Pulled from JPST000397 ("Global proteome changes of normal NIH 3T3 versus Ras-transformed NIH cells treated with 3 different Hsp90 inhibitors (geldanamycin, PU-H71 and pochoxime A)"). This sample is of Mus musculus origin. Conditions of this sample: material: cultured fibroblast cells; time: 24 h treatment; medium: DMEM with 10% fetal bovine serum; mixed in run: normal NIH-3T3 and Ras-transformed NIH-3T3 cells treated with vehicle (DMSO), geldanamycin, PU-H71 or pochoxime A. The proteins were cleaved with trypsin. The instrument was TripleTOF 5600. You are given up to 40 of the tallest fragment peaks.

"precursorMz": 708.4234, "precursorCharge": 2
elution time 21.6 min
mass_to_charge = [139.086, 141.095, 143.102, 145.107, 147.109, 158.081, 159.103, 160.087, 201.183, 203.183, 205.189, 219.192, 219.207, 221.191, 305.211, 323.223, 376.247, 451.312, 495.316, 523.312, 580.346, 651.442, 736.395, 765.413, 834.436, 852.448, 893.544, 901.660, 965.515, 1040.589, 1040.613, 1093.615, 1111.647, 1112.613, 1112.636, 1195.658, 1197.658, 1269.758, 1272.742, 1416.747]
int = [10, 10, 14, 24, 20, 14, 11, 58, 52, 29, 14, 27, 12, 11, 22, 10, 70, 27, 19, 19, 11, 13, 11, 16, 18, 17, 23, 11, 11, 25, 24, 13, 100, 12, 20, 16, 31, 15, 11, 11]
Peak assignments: y1 451.312, y3 651.442, y6 893.544, y7 1040.613, b1 376.247, b2 523.312, b3 580.346, b5 765.413, b6 852.448, b6-H2O 834.436, a2 495.316, tag ion 305.211
Rank 1: (itraq8)-AFGGQSLK(itraq8) (confidence 0.99)
Modifications: an iTRAQ 8-plex tag on the N-terminus and an iTRAQ 8-plex tag on K8
Elemental formula: C50[13C]14H106N16[15N]2O17
Precursor mass error: -5.0 ppm
Intensity explained: 32%
Backbone bonds with an ion: 6 of 7
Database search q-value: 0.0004
Species: Mus musculus